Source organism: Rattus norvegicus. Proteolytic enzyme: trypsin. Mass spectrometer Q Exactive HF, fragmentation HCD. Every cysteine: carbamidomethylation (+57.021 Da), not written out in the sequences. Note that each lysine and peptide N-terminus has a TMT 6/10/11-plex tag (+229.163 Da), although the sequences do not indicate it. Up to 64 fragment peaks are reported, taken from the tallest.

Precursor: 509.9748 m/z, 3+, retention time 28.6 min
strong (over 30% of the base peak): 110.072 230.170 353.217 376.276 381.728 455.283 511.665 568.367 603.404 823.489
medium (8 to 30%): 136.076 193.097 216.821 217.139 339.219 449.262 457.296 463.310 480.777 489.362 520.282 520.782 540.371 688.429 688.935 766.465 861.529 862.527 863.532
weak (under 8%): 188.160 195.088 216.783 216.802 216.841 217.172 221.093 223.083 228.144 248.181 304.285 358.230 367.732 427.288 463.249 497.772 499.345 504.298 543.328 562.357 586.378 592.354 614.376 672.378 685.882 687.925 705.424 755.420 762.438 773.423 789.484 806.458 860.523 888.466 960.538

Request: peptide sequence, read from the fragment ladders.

From precursor m/z 509.9748 and charge 3+, the neutral mass comes to 1526.903 Da.

y series, read from the C-terminus, beginning at water plus a proton (19.018):
y1 376.276: +357.258 = K(+229.16)
y2 489.362: +113.086 = L/I
y3 603.404: +114.042 = N
y4 766.465: +163.061 = Y
y5 823.489: +57.024 = G
From the final y ion to the full peptide (MH+): 704.42 = a stretch of undetermined residues

The b ladder begins at 1.007 (a proton) and is read from the N-terminus:
b2 455.283: +454.276 = a mass that would fit P + Q, after taking off the terminal +229.16
b3 568.367: +113.084 = L/I
b4 705.424: +137.057 = H

Sequence with mass gaps: <gap 454.276>LHGYNLK. Leu and Ile weigh the same, so both are written L.

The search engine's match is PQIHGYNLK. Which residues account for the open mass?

(tmt)-PQ weighs 454.274, for the gap of 454.276.
The peptide's calculated mass is 1526.897 Da.

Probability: 99%
Peak labels: Imm-H 110.072; Imm-Y 136.076; internal GY-CO 193.097; internal HG 195.088; internal GY 221.093; cleaved tag 230.170; b4^2 353.217; y1 376.276; b5^2 381.728; a2 427.288; b2 455.283; y6^2 480.777; y2 489.362; precursor-NH3^3 504.298; b7^2 520.282; b7^2 M+1 520.782; a3 540.371; b3 568.367; y3-NH3 586.378; y3 603.404; b4 705.424; y4 766.465; y5-NH3 806.458; y5 823.489